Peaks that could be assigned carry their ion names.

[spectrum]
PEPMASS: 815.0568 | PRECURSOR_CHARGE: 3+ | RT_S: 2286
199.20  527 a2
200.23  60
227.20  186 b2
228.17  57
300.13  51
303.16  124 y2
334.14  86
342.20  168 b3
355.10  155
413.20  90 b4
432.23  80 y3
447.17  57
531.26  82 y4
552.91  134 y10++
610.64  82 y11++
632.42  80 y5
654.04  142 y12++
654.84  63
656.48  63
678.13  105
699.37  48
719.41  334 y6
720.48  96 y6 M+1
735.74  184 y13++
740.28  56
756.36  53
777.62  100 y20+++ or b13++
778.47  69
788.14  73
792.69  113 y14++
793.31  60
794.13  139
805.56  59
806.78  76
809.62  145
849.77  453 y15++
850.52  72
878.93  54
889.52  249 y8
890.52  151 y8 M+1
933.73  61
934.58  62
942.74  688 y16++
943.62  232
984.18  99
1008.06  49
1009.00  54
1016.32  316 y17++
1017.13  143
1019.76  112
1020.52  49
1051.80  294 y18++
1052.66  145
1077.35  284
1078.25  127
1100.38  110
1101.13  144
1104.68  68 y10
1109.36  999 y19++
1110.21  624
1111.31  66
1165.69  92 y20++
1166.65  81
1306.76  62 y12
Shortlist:
- LLDAM(+15.99)WNNYSDSKGISTVEQR	99%
Modified residues: oxidation on M5
Calculated mass: 2442.1485 Da
Precursor error: +0.0 ppm
Explained intensity: 59%
Bond coverage: 17 of 20
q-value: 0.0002
Protein match: Endoglucanase F (celCCF, P37698)
Protein's organism: Ruminiclostridium cellulolyticum
Measured neutral mass: 2442.149 Da

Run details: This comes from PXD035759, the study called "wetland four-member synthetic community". The sample: organism: Ruminiclostridium cellulolyticum + Desulfovibrio vulgaris + Methanospirillum hungatei + Methanosaeta concilii; strain: H10 + Hildenborough + JF-1 + GP6; material: cells (quad-culture cell pellet); medium: modified VM medium with 10 g/L cellulose. enzyme=trypsin. The fragmentation method was HCD, and the measurements were made on LTQ Orbitrap Elite. Fragment masses are of low resolution, good to about 0.5 m/z.